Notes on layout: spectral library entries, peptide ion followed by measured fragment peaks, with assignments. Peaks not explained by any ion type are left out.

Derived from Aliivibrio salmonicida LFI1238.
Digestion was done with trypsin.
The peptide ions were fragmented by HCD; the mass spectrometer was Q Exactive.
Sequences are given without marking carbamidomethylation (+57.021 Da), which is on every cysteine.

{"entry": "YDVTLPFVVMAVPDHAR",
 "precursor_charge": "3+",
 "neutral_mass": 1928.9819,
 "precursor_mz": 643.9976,
 "productMz": [136.08, 175.12, 251.10, 279.10, 344.20, 383.21, 443.27, 539.28, 595.29, 694.36, 765.40, 896.44, 995.51, 1094.58],
 "RelativeIntensity": [100.0, 44.8, 16.5, 27.3, 28.2, 37.4, 10.6, 10.6, 43.1, 17.2, 22.4, 28.6, 25.3, 10.3],
 "label": ["imm. Y", "y1", "a2", "b2", "internal-PFV", "y3", "internal-PFVV", "y10-NH3++", "y5", "y6", "y7", "y8", "y9", "y10"]}
Match confidence: probable, 90%

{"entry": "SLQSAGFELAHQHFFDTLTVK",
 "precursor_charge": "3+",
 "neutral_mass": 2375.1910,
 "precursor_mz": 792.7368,
 "productMz": [173.13, 177.10, 198.09, 201.12, 205.10, 216.10, 242.15, 246.18, 266.12, 277.12, 311.17, 329.18, 334.14, 347.23, 398.20, 416.21, 460.31, 561.36, 676.39, 686.86, 722.37, 722.87, 778.91, 823.46, 843.44, 916.97, 945.48, 970.52, 981.00, 981.50, 1016.01, 1024.52, 1080.03, 1107.58, 1218.62, 1235.64, 1372.70, 1443.74, 1444.74],
 "RelativeIntensity": [100.0, 5.0, 10.2, 27.8, 4.6, 12.2, 5.1, 10.9, 5.0, 3.8, 3.4, 9.7, 5.2, 17.2, 5.7, 4.0, 4.6, 17.4, 5.1, 6.6, 4.8, 5.1, 6.6, 7.5, 4.5, 5.1, 16.7, 8.5, 9.4, 12.8, 3.5, 19.6, 10.3, 13.9, 4.5, 5.9, 8.3, 4.7, 4.9],
 "label": ["a2", "internal-GF-CO", "internal-QS-H2O", "b2", "internal-GF", "internal-QS", "internal-LQ", "y2", "internal-HQ", "internal-FE", "b3-H2O", "b3", "internal-GFE", "y3", "b4-H2O", "b4", "y4", "y5", "y6", "y11++", "y12++", "y12++ 13C", "y13++", "y7", "y14++", "y15++", "y16++", "y8", "y17++", "y17++ 13C", "y18-NH3++", "y18++", "y19-NH3++", "y9", "y10-NH3", "y10", "y11", "y12", "y12 13C"]}
Match confidence: secure, 99%

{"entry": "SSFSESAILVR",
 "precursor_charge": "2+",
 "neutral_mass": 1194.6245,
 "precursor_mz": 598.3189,
 "productMz": [84.04, 86.10, 102.06, 120.08, 147.08, 157.06, 158.09, 175.07, 175.12, 185.16, 189.09, 199.07, 199.18, 207.11, 213.16, 217.08, 217.10, 227.17, 235.11, 257.16, 272.16, 274.19, 304.13, 322.14, 370.24, 387.27, 391.16, 500.36, 571.39, 658.42, 769.46, 787.47, 856.49, 874.50, 1021.57],
 "RelativeIntensity": [4.1, 31.5, 6.8, 100.0, 10.9, 3.1, 1.7, 10.0, 13.2, 3.9, 2.2, 3.3, 2.3, 12.2, 2.2, 3.4, 4.5, 1.7, 7.2, 1.9, 1.8, 4.9, 11.5, 2.1, 1.7, 9.5, 2.0, 7.6, 8.2, 21.1, 1.6, 12.2, 2.0, 19.6, 2.6],
 "label": ["imm. E-H2O", "imm. L/I", "imm. E", "imm. F", "a2", "b2-H2O", "y1-NH3", "b2", "y1", "internal-LV-CO", "internal-SE-CO", "internal-SE-H2O", "internal-IL-CO", "internal-SF-CO", "internal-LV", "internal-SE", "internal-SF-H2O", "internal-IL", "internal-SF", "y2-NH3", "internal-SAI", "y2", "b3-H2O", "b3", "y3-NH3", "y3", "b4-H2O", "y4", "y5", "y6", "y7-H2O", "y7", "y8-H2O", "y8", "y9"]}
Match confidence: secure, 99%

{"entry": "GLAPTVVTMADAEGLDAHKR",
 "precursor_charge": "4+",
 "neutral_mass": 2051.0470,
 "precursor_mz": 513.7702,
 "productMz": [143.12, 159.08, 169.10, 171.11, 173.13, 175.12, 181.10, 187.07, 199.11, 201.09, 201.12, 205.10, 233.10, 242.15, 252.13, 258.11, 270.14, 280.17, 298.18, 303.21, 313.67, 318.11, 397.24, 398.72, 440.27, 454.24, 463.25, 498.76, 511.31, 521.31, 539.32, 556.28, 591.80, 626.34, 657.32, 707.84, 757.37, 796.44, 925.49, 996.52, 1111.55, 1182.59],
 "RelativeIntensity": [100.0, 16.3, 8.5, 79.8, 14.7, 41.6, 32.9, 25.8, 20.0, 14.7, 27.5, 34.1, 18.7, 18.3, 9.7, 14.4, 7.6, 30.4, 21.5, 15.7, 8.3, 12.3, 12.4, 29.1, 13.2, 17.4, 14.3, 41.4, 50.2, 16.1, 17.3, 28.8, 48.5, 45.9, 19.8, 26.0, 14.0, 68.6, 27.7, 21.1, 16.5, 18.8],
 "label": ["a2", "internal-AD-CO", "internal-AP", "b2", "internal-TV-CO", "y1", "internal-PT-H2O", "internal-AD", "internal-PT", "internal-AE", "internal-TV", "internal-TM-CO", "internal-TM", "b3", "internal-APT-H2O", "internal-ADA", "internal-APT", "internal-PTV-H2O", "internal-PTV", "y2", "y5++", "internal-MAD", "internal-PTVV", "y7++", "y3", "y8-H2O++", "y8++", "y9++", "y4", "b6-H2O", "b6", "y10++", "y11++", "y5", "y12++", "y13++", "y14++", "y7", "y8", "y9", "y10", "y11"]}
Match confidence: secure, 99%

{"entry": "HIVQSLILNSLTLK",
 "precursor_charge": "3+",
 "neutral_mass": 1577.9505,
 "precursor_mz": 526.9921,
 "productMz": [110.07, 129.10, 130.09, 147.11, 173.13, 183.11, 187.14, 197.13, 199.18, 201.12, 202.08, 215.14, 223.16, 227.18, 228.13, 239.64, 251.15, 260.20, 274.15, 297.16, 315.17, 332.21, 350.22, 361.24, 416.21, 478.28, 547.30, 561.36, 565.31, 650.40, 658.38, 660.38, 675.40, 678.39, 788.49, 791.48, 901.57],
 "RelativeIntensity": [54.6, 75.7, 26.5, 43.3, 33.1, 20.7, 20.2, 12.9, 32.5, 28.8, 12.7, 19.6, 50.4, 12.4, 23.8, 13.6, 74.9, 19.8, 36.8, 16.3, 27.9, 26.2, 36.1, 39.5, 11.2, 31.5, 76.1, 29.6, 81.5, 11.4, 12.3, 52.3, 64.1, 71.5, 100.0, 31.0, 37.1],
 "label": ["imm. H", "y1-H2O", "y1-NH3", "y1", "internal-SL-CO", "internal-SL-H2O", "internal-LT-CO", "internal-LT-H2O", "internal-LI-CO", "internal-SL", "internal-NS", "internal-LT", "a2", "internal-LI", "internal-VQ", "b4++", "b2", "y2", "b5-H2O++", "internal-VQS-H2O", "internal-VQS", "b3-H2O", "b3", "y3", "internal-NSLT", "b4", "b5-H2O", "y5", "b5", "a6", "y6-NH3", "b12++", "y6", "b6", "y7", "b7", "y8"]}
Match confidence: secure, 99%